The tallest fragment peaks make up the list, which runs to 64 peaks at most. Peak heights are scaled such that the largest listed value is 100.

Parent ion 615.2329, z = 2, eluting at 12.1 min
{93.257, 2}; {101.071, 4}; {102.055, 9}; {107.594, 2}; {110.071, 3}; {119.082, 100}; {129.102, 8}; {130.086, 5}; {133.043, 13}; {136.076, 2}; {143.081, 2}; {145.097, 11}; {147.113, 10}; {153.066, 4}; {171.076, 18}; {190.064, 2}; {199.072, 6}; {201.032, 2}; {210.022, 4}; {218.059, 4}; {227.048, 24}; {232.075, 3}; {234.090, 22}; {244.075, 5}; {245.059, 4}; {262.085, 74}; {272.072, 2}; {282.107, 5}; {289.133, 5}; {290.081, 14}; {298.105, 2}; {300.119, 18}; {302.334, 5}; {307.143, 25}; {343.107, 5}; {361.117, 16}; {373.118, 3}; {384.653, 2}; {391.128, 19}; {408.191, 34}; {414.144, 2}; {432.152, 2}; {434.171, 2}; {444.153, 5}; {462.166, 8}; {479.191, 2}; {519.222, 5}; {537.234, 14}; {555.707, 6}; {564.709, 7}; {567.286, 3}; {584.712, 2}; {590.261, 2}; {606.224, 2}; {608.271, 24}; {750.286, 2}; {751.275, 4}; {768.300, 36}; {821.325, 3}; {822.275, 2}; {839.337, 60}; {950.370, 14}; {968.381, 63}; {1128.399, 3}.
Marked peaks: y1 +K at 147.113; y2 +C(+57.02) at 307.143; y3 +T at 408.191; y4 +E at 537.234; y5 +A at 608.271; y6 +C(+57.02) at 768.300; y6^2 at 384.653; y7 +A at 839.337; y8 +E at 968.381; y9^2 +C(+57.02) at 564.709; b2 +TC(+57.02) at 262.085; b3 +E at 391.128; b4 +A at 462.166; b7 +C(+57.02)AE at 822.275; y1-H2O at 129.102; y1-NH3 at 130.086; y2-H2O at 289.133; y4-H2O at 519.222; y5-H2O at 590.261; y6-H2O at 750.286; y6-NH3 at 751.275; y7-H2O at 821.325; y8-H2O at 950.370; y9-H2O^2 at 555.707; b2-H2O at 244.075; b3-H2O at 373.118; b4-H2O at 444.153; a2 at 234.090; a4 at 434.171; precursor-H2O^2 at 606.224; internal AC(+57.02) at 232.075; internal C(+57.02)E-H2O at 272.072; internal C(+57.02)E at 290.081; internal C(+57.02)EA-H2O at 343.107; internal C(+57.02)EA at 361.117; internal EAC(+57.02)A at 432.152; immonium E at 102.055; immonium C(cam) at 133.043
Best match: TC(+57.02)EAC(+57.02)AETC(+57.02)K, confident, 99%
Mods: carbamidomethylation on C2, carbamidomethylation on C5 and carbamidomethylation on C9 | Chemical formula: C45H76N14O20S3 | Calculated mass: 1228.4522 Da | Mass error: -0.8 ppm | Explained intensity: 69% | Cleavages seen: 9 of 9 | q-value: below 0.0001 | Measured neutral mass: 1228.451 Da | Order taken from the database: none

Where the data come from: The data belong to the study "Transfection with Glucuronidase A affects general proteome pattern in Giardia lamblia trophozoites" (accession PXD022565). The sample originates from Giardia duodenalis assemblage B. Experimental condition: strain: WBC6; material: trophozoites; genotype: wild type (untransfected); medium: modified TYI-S-33. Protein digestion was performed with trypsin. The instrument in this experiment was Q Exactive HF; ions were fragmented by HCD.